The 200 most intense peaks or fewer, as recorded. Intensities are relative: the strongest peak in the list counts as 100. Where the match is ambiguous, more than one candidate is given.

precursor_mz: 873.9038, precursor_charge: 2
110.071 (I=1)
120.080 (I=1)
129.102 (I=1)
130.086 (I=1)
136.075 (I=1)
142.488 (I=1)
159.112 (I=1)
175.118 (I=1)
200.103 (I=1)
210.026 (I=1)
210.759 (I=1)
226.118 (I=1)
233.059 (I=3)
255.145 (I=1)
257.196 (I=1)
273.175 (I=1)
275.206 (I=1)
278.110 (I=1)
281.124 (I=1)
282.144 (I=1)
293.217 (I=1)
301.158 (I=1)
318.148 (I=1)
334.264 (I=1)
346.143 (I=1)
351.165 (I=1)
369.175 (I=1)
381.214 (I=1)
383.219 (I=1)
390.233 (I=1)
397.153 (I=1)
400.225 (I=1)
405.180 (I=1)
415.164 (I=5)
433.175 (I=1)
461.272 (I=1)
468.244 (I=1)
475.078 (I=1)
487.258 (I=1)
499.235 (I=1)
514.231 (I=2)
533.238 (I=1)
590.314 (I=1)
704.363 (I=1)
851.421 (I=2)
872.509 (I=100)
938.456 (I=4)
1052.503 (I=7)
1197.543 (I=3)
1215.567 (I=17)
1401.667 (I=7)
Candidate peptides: {"[Formyl]-GM[Oxidation]LSVYNSFNEADKK": "good, 90%"}
Chemical formula: C75H115N19O27S; Monoisotopic mass: 1745.7931 Da; Share of listed intensity explained: 36%; Bond coverage: 12 of 14; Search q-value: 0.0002; Source protein: Acetohydroxy-acid reductoisomerase (CHLRE_10g434750v5, A8IAT4); Organism: Chlamydomonas reinhardtii
Interpreted peaks: 120.08 -> imm. F, 129.10 -> y1-H2O, 130.09 -> y1-NH3, 136.08 -> imm. Y, 233.06 -> b2, 257.20 -> y2-H2O, 275.21 -> y2, 282.14 -> b3-CH4SO, 318.15 -> a3, 346.14 -> b3, 369.18 -> b4-CH4SO, 390.23 -> y3, 405.18 -> a4, 415.16 -> b4-H2O, 433.18 -> b4, 461.27 -> y4, 468.24 -> b5-CH4SO, 514.23 -> b5-H2O, 590.31 -> y5, 704.36 -> y6, 851.42 -> y7, 938.46 -> y8, 1052.50 -> y9, 1197.54 -> y10-H2O, 1215.57 -> y10, 1401.67 -> y12

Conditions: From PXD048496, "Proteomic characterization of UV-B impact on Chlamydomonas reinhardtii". The sample material stems from Chlamydomonas reinhardtii. The sample: material: cells, membrane-enriched pellet; treatment: UV-B; time: 16 h; medium: High Salt Medium. Proteins were cut into peptides with trypsin. Run on Q Exactive HF.